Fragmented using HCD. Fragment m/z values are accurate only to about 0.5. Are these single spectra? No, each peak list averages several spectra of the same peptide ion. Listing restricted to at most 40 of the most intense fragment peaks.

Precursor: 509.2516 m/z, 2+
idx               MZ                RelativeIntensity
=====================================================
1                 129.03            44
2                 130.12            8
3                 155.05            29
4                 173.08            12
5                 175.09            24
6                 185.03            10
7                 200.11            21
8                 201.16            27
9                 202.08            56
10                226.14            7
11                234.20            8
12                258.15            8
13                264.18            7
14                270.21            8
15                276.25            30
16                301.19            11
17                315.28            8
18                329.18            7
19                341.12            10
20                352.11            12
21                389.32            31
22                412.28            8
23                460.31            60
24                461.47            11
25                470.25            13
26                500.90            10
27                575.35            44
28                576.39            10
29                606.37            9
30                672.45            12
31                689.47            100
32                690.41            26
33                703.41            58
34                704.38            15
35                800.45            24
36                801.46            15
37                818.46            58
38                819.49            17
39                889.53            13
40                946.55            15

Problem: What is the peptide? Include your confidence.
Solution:
1. AGAENDALTR, probability 99%

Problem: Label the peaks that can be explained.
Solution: y6 at 689.47, y4 at 460.31, y7 at 818.46, y5 at 575.35, b2 at 129.03, y3 at 389.32, y2 at 276.25, y6 M+1 at 690.41, y7-H2O at 800.45, y1 at 175.09, b3 at 200.11, y7 M+1 at 819.49, y9 at 946.55, y8 at 889.53, y6-NH3 at 672.45, y4 M+1 at 461.47, a4 at 301.19, y5 M+1 at 576.39, y2-H2O at 258.15, b4 at 329.18

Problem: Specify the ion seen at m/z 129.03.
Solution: m/z 129.03 is b2: the first 2 residues (AG), charge 1+.

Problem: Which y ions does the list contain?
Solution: y1, y2, y3, y4, y5, y6, y7, y8 and y9.

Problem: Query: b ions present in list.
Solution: b2, b3 and b4.